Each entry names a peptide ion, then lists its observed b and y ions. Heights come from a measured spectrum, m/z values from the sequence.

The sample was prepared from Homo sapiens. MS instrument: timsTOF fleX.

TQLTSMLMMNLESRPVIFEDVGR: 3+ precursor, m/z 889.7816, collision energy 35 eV
[722.347, 32] y6+
[818.896, 41] b14++
[867.423, 57] b15++
[881.451, 38] y15++
[946.971, 63] y16++
[973.499, 81] b17++
[1003.514, 54] y17++
[1031.552, 52] y9+
[1037.483, 71] b9+
[1047.033, 67] b18++
[1069.034, 44] y18++
[1112.550, 100] y19++
[1163.074, 12] y20++
[1219.616, 49] y21++

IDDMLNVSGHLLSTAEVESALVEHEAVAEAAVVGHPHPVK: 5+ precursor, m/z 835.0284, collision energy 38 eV
[698.350, 74] b13++
[771.426, 41] y7+
[801.381, 29] b7+
[870.494, 78] y8+
[874.466, 58] y17++
[938.987, 66] y18++
[969.563, 81] y9+
[988.521, 34] y19++
[1006.486, 31] b19++
[1040.600, 41] y10+
[1045.063, 54] y20++
[1080.582, 31] y21++
[1082.494, 13] b10+
[1240.680, 100] y12+

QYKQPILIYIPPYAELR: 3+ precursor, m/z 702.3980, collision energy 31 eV
[845.452, 26] y7+
[871.504, 100] b7+
[958.536, 95] y8+
[984.588, 32] b8+
[1121.599, 58] y9+

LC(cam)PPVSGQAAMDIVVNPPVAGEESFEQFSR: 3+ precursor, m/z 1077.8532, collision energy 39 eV
[847.394, 69] y15++
[896.929, 81] y16++
[946.463, 100] y17++
[1003.005, 84] y18++
[1112.523, 88] b11+

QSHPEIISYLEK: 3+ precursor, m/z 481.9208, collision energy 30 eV
[692.336, 42] b6+
[865.503, 20] y7+
[892.452, 64] b8+
[994.546, 100] y8+
[1091.598, 17] y9+

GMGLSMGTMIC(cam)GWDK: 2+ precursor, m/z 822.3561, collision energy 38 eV
[577.247, 10] b6+
[665.271, 7] y5+
[778.355, 43] y6+
[866.357, 12] b9+
[909.396, 29] y7+
[979.441, 18] b10+
[1010.443, 38] y8+
[1067.465, 100] y9+
[1139.472, 17] b11+
[1196.493, 24] b12+
[1198.505, 31] y10+

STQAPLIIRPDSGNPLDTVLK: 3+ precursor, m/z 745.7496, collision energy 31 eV
[485.235, 13] b5+
[824.488, 23] b8+
[876.007, 22] y16++
[888.468, 9] b17++
[924.533, 27] y17++
[956.541, 8] y9+
[960.052, 100] y18++
[980.589, 20] b9+
[1024.081, 30] y19++
[1043.573, 16] y10+

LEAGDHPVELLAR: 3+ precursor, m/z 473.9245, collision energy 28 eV
[623.327, 100] b12++
[720.331, 60] b7+
[819.400, 16] b8+
[934.547, 86] y8+
[948.442, 54] b9+
[1049.574, 14] y9+

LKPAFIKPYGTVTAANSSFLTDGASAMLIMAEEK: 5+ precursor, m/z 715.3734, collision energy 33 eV
[833.444, 76] y7+
[924.007, 73] b18++
[964.484, 69] y8+
[997.541, 100] b19++
[1035.521, 80] y9+
[1162.120, 94] b22++

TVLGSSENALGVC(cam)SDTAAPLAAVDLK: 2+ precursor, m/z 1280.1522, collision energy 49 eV
[826.503, 72] y8+
[859.416, 54] b9+
[897.540, 100] y9+
[972.500, 16] b10+
[1029.521, 62] b11+
[1128.589, 41] b12+
[1271.684, 72] y13+